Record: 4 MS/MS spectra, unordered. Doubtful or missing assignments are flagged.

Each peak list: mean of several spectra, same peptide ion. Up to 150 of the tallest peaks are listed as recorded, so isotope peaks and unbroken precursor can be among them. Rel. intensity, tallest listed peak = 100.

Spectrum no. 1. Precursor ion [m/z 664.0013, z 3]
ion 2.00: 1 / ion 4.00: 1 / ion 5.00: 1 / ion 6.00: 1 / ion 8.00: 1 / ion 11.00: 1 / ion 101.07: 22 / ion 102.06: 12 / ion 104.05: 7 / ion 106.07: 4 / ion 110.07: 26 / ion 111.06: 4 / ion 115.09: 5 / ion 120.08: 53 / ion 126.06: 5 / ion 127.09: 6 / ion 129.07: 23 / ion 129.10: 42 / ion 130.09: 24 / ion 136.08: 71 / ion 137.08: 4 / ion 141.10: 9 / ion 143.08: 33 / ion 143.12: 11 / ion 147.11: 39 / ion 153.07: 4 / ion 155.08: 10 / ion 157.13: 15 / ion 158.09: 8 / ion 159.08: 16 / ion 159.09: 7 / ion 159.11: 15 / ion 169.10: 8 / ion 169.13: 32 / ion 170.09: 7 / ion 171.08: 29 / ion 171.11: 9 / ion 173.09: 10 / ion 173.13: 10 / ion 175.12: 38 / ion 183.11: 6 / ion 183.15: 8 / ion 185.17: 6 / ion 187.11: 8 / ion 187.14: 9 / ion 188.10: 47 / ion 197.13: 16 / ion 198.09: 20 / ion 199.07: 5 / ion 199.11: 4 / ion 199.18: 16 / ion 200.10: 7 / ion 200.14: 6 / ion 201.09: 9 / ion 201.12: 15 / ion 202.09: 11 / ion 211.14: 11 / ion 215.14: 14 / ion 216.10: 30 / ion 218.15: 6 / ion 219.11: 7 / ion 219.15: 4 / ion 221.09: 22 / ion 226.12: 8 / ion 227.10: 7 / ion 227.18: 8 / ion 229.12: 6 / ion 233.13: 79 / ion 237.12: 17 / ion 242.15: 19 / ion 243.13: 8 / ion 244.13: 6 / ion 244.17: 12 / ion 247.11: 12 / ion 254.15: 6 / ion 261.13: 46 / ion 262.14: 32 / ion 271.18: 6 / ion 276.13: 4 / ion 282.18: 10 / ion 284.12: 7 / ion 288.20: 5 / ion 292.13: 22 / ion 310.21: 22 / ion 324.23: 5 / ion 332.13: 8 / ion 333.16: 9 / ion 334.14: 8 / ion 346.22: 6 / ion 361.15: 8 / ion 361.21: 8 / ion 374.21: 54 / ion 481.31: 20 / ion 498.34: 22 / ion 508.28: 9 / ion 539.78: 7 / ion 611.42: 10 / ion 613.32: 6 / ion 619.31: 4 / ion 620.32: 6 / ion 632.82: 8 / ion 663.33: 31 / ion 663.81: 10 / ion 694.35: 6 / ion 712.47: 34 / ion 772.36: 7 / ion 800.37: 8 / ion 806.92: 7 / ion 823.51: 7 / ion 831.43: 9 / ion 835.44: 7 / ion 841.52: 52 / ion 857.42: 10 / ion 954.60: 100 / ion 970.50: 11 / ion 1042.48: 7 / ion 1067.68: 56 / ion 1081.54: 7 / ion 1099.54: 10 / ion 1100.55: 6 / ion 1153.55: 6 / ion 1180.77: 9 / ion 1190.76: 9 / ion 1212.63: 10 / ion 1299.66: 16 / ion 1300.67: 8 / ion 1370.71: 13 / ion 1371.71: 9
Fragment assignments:
101.07 Imm-Q
120.08 Imm-F
129.10 y1-H2O
130.09 y1-NH3
136.08 Imm-Y
137.08 Imm-Y isotope
147.11 y1
188.10 a2
198.09 b2-H2O
199.07 b2-NH3
216.10 b2
242.15 internal-GAL
244.13 y2-H2O
262.14 y2
292.13 internal-YGA
361.15 b3-H2O
361.21 y3
508.28 y4
619.31 y5-NH3
835.44 y7
1042.48 b10
1081.54 y9-H2O
1099.54 y9
1100.55 y9 isotope
1212.63 y10
1299.66 y11
1300.67 y11 isotope
1370.71 y12
1371.71 y12 isotope
ID: NTYGALASLELAQQFVDK and a sodium ion in place of a proton (+21.982 Da), position not fixed by the fragments
Estimated confidence: 99%
Lower-ranked matches: none close
Protein: Ancillary SecYEG translocon subunit (yfgM, P76576)
Residues: 84-101

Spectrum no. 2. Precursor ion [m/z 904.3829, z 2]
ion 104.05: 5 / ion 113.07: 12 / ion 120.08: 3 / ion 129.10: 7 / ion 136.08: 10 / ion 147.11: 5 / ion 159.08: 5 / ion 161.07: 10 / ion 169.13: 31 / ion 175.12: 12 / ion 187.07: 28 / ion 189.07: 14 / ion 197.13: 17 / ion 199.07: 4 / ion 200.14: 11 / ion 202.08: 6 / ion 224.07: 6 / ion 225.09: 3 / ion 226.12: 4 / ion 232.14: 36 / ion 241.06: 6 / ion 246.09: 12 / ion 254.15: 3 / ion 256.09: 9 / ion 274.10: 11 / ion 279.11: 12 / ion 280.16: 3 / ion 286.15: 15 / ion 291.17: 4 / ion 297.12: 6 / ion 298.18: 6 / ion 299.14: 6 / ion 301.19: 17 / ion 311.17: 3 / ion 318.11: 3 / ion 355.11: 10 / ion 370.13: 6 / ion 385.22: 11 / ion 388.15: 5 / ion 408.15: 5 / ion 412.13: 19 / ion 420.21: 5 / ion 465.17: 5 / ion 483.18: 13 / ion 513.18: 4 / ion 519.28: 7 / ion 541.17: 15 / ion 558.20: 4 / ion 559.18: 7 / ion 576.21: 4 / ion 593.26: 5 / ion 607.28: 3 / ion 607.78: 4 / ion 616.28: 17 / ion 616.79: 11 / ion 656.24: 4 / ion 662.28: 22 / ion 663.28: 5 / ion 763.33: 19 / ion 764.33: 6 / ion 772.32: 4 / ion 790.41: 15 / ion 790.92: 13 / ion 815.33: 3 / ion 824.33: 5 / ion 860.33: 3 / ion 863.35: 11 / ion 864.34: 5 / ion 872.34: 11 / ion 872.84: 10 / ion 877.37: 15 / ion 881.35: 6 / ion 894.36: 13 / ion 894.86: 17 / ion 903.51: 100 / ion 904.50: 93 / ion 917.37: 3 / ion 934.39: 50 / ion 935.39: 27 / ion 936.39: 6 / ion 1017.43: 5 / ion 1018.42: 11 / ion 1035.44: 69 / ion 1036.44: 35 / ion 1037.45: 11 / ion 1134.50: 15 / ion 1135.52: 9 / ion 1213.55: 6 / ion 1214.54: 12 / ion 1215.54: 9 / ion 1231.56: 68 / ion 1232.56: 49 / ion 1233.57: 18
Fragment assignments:
104.05 Imm-M
161.07 a2
189.07 b2
246.09 b3
558.20 b6-H2O
559.18 b6-NH3
576.21 b6
607.78 y11-H2O^2+
656.24 b7-NH3
772.32 b8
860.33 y7-H2O
917.37 y8-H2O
1018.42 y9-H2O
1214.54 y11-H2O
1215.54 y11-H2O isotope
ID: GMGESNPVTGNTC[Carbamidomethyl]DNVK[Formyl]
Estimated confidence: 60%
Lower-ranked matches: GMGESNPVTGNT[Formyl]C[Carbamidomethyl]DNVK (prob. 20%); GMGESNPVT[Formyl]GNTC[Carbamidomethyl]DNVK (prob. 10%)
The site of the modification is ambiguous.
Protein: Outer membrane protein A (ompA, P0A910)
Residues: 299-315

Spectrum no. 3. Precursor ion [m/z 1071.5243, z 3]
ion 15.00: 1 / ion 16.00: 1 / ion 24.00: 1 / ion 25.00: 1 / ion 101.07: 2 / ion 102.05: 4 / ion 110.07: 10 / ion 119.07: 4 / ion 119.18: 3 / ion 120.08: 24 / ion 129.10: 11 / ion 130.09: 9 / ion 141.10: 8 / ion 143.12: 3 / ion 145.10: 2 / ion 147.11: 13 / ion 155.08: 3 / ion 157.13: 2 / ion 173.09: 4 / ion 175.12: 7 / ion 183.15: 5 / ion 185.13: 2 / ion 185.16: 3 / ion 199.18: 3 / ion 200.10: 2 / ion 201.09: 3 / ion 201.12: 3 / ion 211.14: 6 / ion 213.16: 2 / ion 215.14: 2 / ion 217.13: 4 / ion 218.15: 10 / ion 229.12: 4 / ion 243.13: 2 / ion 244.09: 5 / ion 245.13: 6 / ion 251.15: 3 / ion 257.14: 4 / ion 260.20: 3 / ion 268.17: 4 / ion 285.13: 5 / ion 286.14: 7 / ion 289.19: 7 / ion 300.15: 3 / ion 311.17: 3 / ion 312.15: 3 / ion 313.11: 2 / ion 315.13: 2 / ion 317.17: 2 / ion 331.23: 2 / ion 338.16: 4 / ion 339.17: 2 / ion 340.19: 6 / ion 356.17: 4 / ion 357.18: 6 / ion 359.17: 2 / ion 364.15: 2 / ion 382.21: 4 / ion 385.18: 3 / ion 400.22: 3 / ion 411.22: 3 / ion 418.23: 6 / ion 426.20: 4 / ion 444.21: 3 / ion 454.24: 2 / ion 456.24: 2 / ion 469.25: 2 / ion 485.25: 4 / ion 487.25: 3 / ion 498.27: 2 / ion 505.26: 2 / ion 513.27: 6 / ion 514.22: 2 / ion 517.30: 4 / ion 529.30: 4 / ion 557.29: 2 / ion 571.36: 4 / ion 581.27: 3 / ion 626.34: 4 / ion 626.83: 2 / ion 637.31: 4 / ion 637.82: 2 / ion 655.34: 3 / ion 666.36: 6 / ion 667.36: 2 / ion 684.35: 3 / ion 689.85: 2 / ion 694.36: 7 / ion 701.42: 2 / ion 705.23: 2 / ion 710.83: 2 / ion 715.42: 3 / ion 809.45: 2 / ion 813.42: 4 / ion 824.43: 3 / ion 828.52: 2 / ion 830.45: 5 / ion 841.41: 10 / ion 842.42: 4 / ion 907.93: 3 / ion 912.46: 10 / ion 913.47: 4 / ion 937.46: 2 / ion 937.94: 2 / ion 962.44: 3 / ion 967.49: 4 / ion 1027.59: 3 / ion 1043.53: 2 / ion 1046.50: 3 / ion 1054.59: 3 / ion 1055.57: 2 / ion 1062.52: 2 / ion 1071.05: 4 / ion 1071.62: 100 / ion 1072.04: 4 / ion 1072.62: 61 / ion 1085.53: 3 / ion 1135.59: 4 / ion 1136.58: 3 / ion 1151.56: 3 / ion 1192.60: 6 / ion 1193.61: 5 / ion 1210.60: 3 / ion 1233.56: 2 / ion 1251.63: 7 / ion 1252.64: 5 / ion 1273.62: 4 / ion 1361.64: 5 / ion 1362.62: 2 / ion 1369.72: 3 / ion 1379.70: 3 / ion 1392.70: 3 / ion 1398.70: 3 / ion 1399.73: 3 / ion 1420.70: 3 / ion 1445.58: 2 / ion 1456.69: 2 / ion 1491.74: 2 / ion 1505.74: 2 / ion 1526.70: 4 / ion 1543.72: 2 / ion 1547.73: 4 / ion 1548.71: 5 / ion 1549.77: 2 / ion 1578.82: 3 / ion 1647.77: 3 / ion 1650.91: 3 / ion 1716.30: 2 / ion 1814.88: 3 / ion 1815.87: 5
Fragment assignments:
102.05 Imm-E
110.07 Imm-H
120.08 Imm-F
129.10 y1-H2O
130.09 y1-NH3
145.10 y3^2+
147.11 y1
201.12 a2
218.15 y2
229.12 b2
244.09 internal-DGA
268.17 internal-PAV
286.14 b3
289.19 y3
300.15 internal-VEA
339.17 b4-H2O
356.17 internal-HFA
357.18 b4
400.22 y4-H2O
418.23 y4
426.20 b5-H2O
444.21 b5
454.24 internal-PAVAD
469.25 internal-LHFA
485.25 internal-SLHF
505.26 b10^2+
517.30 y5
529.30 a6
557.29 b6
637.31 b12^2+
637.82 b12^2+ isotope
666.36 a7
667.36 a7 isotope
694.36 b7
701.42 y7
813.42 a8
841.41 b8
842.42 b8 isotope
912.46 b9
913.47 b9 isotope
937.46 b18^2+
1273.62 b12
1392.70 a13
1420.70 b13
ID: LDGASLHFAPLEFPAVADFEC[Carbamidomethyl]TTALVEAAK with a sodium ion in place of a proton (+21.982 Da); the site is not settled
Estimated confidence: 99%
Lower-ranked matches: none close
Protein: Uridine phosphorylase (udp, P12758)
Residues: 116-145

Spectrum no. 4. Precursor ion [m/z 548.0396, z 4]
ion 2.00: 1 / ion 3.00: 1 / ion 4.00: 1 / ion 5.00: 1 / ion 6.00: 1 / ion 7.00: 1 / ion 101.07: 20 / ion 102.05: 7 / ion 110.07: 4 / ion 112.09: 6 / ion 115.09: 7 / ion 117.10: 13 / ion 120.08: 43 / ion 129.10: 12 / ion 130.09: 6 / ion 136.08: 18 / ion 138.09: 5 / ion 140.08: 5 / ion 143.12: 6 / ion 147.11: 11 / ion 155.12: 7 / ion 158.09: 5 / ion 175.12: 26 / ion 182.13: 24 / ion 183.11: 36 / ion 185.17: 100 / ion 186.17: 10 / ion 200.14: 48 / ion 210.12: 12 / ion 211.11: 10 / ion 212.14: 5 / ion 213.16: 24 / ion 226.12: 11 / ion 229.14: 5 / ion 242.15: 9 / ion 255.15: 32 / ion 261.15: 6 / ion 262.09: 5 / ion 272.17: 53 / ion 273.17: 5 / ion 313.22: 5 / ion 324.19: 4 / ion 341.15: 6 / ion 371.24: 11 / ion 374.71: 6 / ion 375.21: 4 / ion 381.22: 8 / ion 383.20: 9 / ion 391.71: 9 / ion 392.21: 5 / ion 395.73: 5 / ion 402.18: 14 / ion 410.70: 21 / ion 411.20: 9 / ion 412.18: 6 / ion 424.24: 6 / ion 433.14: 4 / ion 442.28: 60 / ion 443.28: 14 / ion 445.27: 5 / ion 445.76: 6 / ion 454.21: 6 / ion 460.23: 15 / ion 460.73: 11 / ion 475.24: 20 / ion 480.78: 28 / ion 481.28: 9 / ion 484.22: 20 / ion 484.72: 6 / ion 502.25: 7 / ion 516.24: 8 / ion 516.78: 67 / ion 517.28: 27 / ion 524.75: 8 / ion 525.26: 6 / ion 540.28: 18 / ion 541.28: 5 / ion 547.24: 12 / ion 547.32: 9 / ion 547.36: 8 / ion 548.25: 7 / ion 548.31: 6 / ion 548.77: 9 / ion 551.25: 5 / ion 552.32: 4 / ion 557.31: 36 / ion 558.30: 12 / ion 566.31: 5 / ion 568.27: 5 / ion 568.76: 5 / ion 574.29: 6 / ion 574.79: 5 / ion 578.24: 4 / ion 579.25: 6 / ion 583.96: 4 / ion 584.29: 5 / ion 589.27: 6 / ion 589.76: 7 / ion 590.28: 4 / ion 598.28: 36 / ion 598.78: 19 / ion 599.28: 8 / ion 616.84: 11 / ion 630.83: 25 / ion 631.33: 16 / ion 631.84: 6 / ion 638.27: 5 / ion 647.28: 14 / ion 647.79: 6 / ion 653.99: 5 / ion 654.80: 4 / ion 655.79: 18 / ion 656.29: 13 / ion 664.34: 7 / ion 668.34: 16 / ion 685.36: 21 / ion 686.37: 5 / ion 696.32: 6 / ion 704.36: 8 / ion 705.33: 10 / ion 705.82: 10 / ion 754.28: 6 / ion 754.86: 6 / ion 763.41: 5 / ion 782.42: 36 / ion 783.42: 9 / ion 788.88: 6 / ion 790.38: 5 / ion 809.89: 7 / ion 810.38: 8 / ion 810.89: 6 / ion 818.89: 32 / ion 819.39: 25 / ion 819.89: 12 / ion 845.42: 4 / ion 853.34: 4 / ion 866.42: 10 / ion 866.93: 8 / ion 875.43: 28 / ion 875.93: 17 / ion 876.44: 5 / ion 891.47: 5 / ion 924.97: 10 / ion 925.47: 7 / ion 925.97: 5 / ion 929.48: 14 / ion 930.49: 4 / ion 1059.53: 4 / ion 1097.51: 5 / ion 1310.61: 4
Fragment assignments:
101.07 Imm-Q
102.05 Imm-E
112.09 Imm-R-NH3
120.08 Imm-F
158.09 y1-NH3
175.12 y1
185.17 a2
186.17 a2 isotope
213.16 b2
226.12 internal-PQ
242.15 internal-IGA
255.15 y2-NH3
272.17 y2
273.17 y2 isotope
313.22 a3
324.19 b3-NH3
341.15 internal-PQD
371.24 y3
383.20 y7-NH3^2+
391.71 y7^2+
392.21 y7^2+ isotope
412.18 internal-PQDA
442.28 y4
443.28 y4 isotope
540.28 y5-NH3
541.28 y5-NH3 isotope
557.31 y5
558.30 y5 isotope
647.28 y11-NH3^2+
647.79 y11-NH3^2+ isotope
655.79 y11^2+
656.29 y11^2+ isotope
668.34 y6-NH3
685.36 y6
686.37 y6 isotope
696.32 y12-H2O^2+
705.33 y12^2+
754.86 y13^2+
782.42 y7
783.42 y7 isotope
790.38 y14^2+
809.89 y15-H2O^2+
810.38 y15-H2O^2+ isotope
810.89 y15-H2O^2+ 2nd isotope
818.89 y15^2+
819.39 y15^2+ isotope
819.89 y15^2+ 2nd isotope
866.42 y16-H2O^2+
866.93 y16-H2O^2+ isotope
875.43 y16^2+
875.93 y16^2+ isotope
876.44 y16^2+ 2nd isotope
924.97 y17^2+
925.47 y17^2+ isotope
925.97 y17^2+ 2nd isotope
929.48 y8
930.49 y8 isotope
ID: IVQVIGAVVDVEFPQDAVPR with a potassium ion in place of a proton (+37.956 Da) (unlocalised)
Estimated confidence: 99%
Lower-ranked matches: none close
Protein: ATP synthase subunit beta (atpD, P0ABB4)
Residues: 6-25

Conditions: Sample species: Escherichia coli. The method of fragmentation was HCD.